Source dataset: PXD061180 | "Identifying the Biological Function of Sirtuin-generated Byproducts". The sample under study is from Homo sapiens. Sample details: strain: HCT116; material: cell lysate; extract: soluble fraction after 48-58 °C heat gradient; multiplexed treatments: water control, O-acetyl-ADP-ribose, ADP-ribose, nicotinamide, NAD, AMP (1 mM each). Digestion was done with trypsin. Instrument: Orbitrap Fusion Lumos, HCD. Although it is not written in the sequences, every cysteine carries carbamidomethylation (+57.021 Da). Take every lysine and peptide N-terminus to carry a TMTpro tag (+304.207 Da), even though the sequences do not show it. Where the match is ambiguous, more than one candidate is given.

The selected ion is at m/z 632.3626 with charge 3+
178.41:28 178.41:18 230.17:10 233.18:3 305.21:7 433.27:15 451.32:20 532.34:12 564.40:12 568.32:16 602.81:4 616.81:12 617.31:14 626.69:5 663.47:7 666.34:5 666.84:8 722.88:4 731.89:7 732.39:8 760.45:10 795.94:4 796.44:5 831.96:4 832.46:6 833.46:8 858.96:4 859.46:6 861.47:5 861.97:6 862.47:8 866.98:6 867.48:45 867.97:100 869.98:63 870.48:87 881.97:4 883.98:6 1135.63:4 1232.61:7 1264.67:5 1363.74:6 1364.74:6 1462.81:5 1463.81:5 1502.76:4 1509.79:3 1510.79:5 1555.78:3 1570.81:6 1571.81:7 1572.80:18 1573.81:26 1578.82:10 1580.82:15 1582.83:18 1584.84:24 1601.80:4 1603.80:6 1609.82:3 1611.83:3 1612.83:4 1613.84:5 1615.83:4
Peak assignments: [(451.32, "y1 +K"), (564.40, "y2 +I"), (663.47, "y3 +V"), (1135.63, "y7"), (568.32, "y7^2"), (1264.67, "y8 +E"), (1363.74, "y9 +V"), (1462.81, "y10 +V"), (433.27, "b1 +Q"), (532.34, "b2 +V"), (760.45, "b4 +VE"), (1232.61, "b8"), (626.69, "parent-NH3^3"), (305.21, "intact tag"), (1364.74, "y9 isotope"), (1463.81, "y10 isotope")]
Hits:
- QVVESAYEVIK and a sodium ion in place of a proton (+21.982 Da), position not fixed by the fragments	90%
From protein: L-lactate dehydrogenase A chain (LDHA, P00338)
Residues: 233-243